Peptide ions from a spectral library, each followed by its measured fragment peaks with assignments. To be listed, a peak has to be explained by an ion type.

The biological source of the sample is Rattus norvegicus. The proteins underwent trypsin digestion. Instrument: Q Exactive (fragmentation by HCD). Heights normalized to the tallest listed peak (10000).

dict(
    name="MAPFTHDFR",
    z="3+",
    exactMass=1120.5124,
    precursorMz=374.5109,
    mz=[175.090, 175.119, 203.084, 287.639, 305.160, 307.151, 322.186, 338.162, 346.175, 354.138, 402.693, 411.697, 437.214, 451.219, 460.220, 501.208, 574.271, 675.319, 804.380, 822.389],
    intensity=[4696, 7370, 1014, 2245, 455, 1532, 10000, 1259, 395, 540, 465, 1342, 2067, 412, 1820, 414, 2622, 6860, 352, 5243],
    annotation=["a2", "y1", "b2", "y4^2", "y2-NH3", "y7^3", "y2", "y5^2", "int(PFT)", "int(THD)", "y6-H2O^2", "y6^2", "y3", "y7-H2O^2", "y7^2", "int(FTHD)", "y4", "y5", "y6-H2O", "y6"]
)
Confidence: 99%

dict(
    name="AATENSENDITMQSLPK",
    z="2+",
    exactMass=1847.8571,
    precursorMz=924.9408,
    mz=[143.081, 147.113, 203.104, 216.096, 226.118, 226.154, 231.097, 244.094, 244.128, 244.165, 355.162, 357.249, 444.282, 572.341, 804.425, 917.514, 1032.530, 1146.567, 1275.636, 1362.651, 1476.700],
    intensity=[775, 1236, 754, 782, 1042, 1214, 2712, 1037, 1111, 10000, 989, 1451, 3574, 2898, 6250, 3022, 1742, 4343, 1512, 3071, 2900],
    annotation=["b2", "y1", "int(TE-CO)", "int(QS)", "b3-H2O", "y2-H2O", "int(TE)", "int(EN)", "b3", "y2", "b4-H2O", "y3", "y4", "y5", "y7", "y8", "y9", "y10", "y11", "y12", "y13"]
)
Confidence: 90%

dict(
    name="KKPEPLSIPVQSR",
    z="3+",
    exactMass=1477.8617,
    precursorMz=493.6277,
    mz=[158.092, 175.119, 257.196, 262.150, 280.165, 293.668, 298.176, 324.155, 325.187, 347.221, 355.198, 373.181, 390.208, 390.733, 437.237, 472.255, 483.293, 489.277, 524.273, 568.317, 569.303, 586.329, 699.410, 762.454, 780.460, 786.448, 893.546],
    intensity=[170, 1203, 247, 132, 315, 2549, 429, 359, 334, 306, 257, 149, 1470, 290, 444, 136, 380, 1503, 259, 144, 605, 10000, 352, 625, 1508, 1000, 458],
    annotation=["y1-NH3", "y1", "b2", "y2", "int(PLS-H2O)", "y5^2", "int(PLS)", "int(PEP)", "int(PVQ)", "b6^2", "int(KPE)", "y3-NH3", "y3", "b7^2", "int(PEPL)", "y4-NH3", "b4", "y4", "int(PEPLS)", "y5-H2O", "y5-NH3", "y5", "y6", "b7-H2O", "b7", "y7", "b8"]
)
Confidence: 99%

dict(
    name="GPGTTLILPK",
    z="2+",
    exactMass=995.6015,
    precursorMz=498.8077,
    mz=[147.113, 155.081, 183.149, 187.143, 194.093, 197.128, 211.144, 212.102, 215.138, 226.154, 238.119, 244.165, 256.128, 285.156, 295.140, 310.211, 313.148, 328.222, 357.249, 373.208, 396.182, 429.268, 461.290, 470.294, 489.802, 509.274, 583.415, 622.349, 684.461, 735.441, 785.507, 824.521, 842.537],
    intensity=[2216, 3818, 363, 334, 221, 329, 275, 1307, 1005, 1914, 812, 10000, 295, 386, 988, 245, 455, 1224, 2769, 414, 246, 322, 1177, 395, 454, 245, 757, 864, 1621, 347, 406, 756, 3303],
    annotation=["y1", "b2", "int(LP-CO)", "int(TL-CO)", "b3-H2O", "int(TL-H2O)", "int(LP)", "b3", "int(TL)", "y2-H2O", "int(PGT-H2O)", "y2", "int(PGT)", "a4", "b4-H2O", "int(TLI-H2O)", "b4", "int(TLI)", "y3", "int(GTTL)", "b5-H2O", "int(TTLI)", "y9-H2O^2", "y9^2", "precursor-H2O^2", "b6-H2O", "y5", "b7-H2O", "y6", "b8-H2O", "y7", "y8-H2O", "y8"]
)
Confidence: 99%

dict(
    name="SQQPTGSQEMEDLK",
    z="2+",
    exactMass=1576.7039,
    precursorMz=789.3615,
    mz=[147.113, 199.071, 216.098, 260.197, 327.130, 344.155, 375.228, 504.265, 599.285, 617.788, 618.288, 635.311, 672.803, 764.353, 875.390, 892.409, 1036.469, 1137.526, 1216.547, 1234.560, 1345.603],
    intensity=[1554, 496, 5532, 1936, 1191, 2093, 323, 307, 1313, 606, 632, 1230, 1821, 1127, 436, 442, 1663, 1395, 592, 10000, 2046],
    annotation=["y1", "b2-NH3", "b2", "y2", "b3-NH3", "b3", "y3", "y4", "b6", "y11^2", "y5-NH3", "y5", "y12-H2O^2", "y6", "y7-NH3", "y7", "y9", "y10", "y11-H2O", "y11", "y12-NH3"]
)
Confidence: 99%